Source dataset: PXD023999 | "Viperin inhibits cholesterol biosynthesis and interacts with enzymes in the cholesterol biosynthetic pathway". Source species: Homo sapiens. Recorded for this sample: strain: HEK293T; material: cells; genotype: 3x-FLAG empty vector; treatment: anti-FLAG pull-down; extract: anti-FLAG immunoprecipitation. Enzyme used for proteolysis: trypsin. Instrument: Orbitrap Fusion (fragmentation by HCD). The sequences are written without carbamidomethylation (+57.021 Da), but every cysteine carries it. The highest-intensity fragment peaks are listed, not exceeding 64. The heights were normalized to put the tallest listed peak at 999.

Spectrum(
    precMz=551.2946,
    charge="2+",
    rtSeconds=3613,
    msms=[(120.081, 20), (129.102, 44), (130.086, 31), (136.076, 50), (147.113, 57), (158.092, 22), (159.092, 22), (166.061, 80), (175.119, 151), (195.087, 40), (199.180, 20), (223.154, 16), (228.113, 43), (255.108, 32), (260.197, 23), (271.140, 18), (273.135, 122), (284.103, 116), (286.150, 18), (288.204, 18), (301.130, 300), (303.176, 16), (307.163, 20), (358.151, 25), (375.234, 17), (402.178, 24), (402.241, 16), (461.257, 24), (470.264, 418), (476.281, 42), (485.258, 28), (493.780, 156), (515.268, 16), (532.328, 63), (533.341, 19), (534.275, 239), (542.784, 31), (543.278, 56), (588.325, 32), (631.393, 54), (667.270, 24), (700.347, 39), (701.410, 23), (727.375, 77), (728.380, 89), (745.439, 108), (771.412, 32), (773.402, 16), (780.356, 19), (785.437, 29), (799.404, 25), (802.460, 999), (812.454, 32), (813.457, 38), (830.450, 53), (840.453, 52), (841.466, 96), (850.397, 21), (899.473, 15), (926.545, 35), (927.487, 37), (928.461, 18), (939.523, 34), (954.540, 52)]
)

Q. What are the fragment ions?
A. [(175.119, "y1+ +R"), (303.176, "y2+ +Q"), (402.241, "y3+ +V"), (588.325, "y4+ +W"), (701.410, "y5+ +L"), (830.450, "y6+ +E"), (493.780, "y7++ +R"), (700.347, "b5+"), (799.404, "b6+ +V"), (927.487, "b7+ +Q"), (158.092, "y1-NH3+"), (286.150, "y2-NH3+"), (812.454, "y6-H2O+"), (485.258, "y7-NH3++"), (255.108, "b2-NH3+"), (771.412, "a6+"), (899.473, "a7+"), (542.784, "parent-NH3++"), (159.092, "imm. W")]

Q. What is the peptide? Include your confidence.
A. DRELWVQR - firm, 99%
Likely co-fragmented peptide: YHGNVMLLR, charge 2, m/z 551.80; its peaks: y2+ 288.204, b2+ 301.130, b3+ 358.151, y4+ 532.328, y5+ 631.393, y6+ 745.439, y7+ 802.460, y8+ 939.523